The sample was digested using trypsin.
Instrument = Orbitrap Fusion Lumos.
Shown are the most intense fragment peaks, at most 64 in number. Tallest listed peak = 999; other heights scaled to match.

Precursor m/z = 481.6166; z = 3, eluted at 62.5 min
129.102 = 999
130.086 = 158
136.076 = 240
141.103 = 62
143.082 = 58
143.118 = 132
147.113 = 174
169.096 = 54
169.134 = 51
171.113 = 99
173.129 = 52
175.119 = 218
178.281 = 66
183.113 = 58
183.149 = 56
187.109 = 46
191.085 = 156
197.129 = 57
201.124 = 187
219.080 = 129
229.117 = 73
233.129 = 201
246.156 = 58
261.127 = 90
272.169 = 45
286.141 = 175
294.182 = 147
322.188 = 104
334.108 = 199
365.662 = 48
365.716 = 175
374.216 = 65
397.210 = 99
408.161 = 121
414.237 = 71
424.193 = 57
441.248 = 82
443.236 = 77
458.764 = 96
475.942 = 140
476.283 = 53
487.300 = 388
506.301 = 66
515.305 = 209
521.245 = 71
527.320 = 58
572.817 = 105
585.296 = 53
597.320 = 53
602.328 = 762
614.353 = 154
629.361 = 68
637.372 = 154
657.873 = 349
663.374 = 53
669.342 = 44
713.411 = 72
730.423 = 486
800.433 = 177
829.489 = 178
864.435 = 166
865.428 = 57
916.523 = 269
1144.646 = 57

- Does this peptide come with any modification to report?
  None.

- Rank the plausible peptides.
  KGLDLSVKDLQAR
Confidence: 0.99

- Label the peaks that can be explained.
  175.119 (y1) | 246.156 (y2) | 374.216 (y3) | 487.300 (y4) | 602.328 (y5) | 730.423 (y6) | 365.716 (y6++) | 829.489 (y7) | 916.523 (y8) | 458.764 (y8++) | 515.305 (y9++) | 1144.646 (y10) | 572.817 (y10++) | 629.361 (y11++) | 657.873 (y12++) | 414.237 (b4) | 527.320 (b5) | 614.353 (b6) | 713.411 (b7) | 585.296 (y5-NH3) | 506.301 (y9-H2O++) | 169.096 (b2-NH3) | 141.103 (b3-H2O++) | 397.210 (b4-NH3) | 597.320 (b6-NH3) | 475.942 (precursor-NH3+++) | 143.118 (int GL-CO) | 171.113 (int GL) | 173.129 (int LS-CO) | 183.113 (int LS-H2O) | 187.109 (int SV) | 201.124 (int LS) | 229.117 (int LD) | 286.141 (int GLD)

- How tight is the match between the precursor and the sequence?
  Theoretical m/z 481.6157; mass error +1.9 ppm.

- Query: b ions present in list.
  b4, b5, b6 and b7.

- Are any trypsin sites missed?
  Missed cleavage count: 2; located after K1 and K8.